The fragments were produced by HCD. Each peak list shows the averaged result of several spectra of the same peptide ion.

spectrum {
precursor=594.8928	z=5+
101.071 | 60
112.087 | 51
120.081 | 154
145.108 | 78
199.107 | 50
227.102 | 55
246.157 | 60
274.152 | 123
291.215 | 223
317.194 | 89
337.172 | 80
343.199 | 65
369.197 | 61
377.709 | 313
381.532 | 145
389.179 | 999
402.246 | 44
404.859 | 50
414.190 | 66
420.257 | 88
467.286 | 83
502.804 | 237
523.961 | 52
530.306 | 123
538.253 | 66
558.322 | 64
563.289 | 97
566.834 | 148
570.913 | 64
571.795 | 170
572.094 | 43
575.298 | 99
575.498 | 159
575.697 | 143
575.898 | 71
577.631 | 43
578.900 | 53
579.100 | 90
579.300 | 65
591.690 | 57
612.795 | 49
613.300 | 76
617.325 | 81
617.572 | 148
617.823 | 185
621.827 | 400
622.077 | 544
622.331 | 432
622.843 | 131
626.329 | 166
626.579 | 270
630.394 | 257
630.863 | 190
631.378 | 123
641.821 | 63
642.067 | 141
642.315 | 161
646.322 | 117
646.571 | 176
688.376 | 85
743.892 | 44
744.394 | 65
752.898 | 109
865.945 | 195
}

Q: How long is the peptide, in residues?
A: Residue count: 21.

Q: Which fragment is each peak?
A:
291.215	y1 +K(itraq4)
420.257	y2 +E
630.394	y4 +PL
467.286	y6 2+ +FR
502.804	y7 2+ +A
566.834	y8 2+ +Q
630.863	y9 2+ +Q
688.376	y10 2+ +D
752.898	y11 2+ +E
865.945	y13 2+ +PE
577.631	y13 3+
274.152	b1 +(itraq4)-E
389.179	b2 +D
337.172	b4 2+ +QR
414.190	b8 3+
570.913	b12 3+
402.246	y2-H2O
558.322	y8-NH3 2+
743.892	y11-H2O 2+
571.795	b8-H3PO4 2+
246.157	a1
575.298	parent-H3PO4 5+
199.107	int(PE-CO)
227.102	int(PE)
101.071	imm Q
112.087	imm R-NH3
120.081	imm F
145.108	whole tag
575.498	parent-H3PO4 5+ iso1
575.697	parent-H3PO4 5+ iso2
575.898	parent-H3PO4 5+ iso3
744.394	y11-H2O 2+ iso1

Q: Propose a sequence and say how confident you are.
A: (itraq4)-EDQRFPRS(ph)PEEDQQAFRPLEK(itraq4)
Match confidence: 0.99

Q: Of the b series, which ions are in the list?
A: b1, b2, b4, b8 and b12.

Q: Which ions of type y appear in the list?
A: y1, y2, y4, y6, y7, y8, y9, y10, y11 and y13.

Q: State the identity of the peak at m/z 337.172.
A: The identity of the m/z 337.172 peak is b4 2+: the first 4 residues (EDQR), charge 2+.

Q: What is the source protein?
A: Nestin (Nes, Q6P5H2), residues 681 to 701.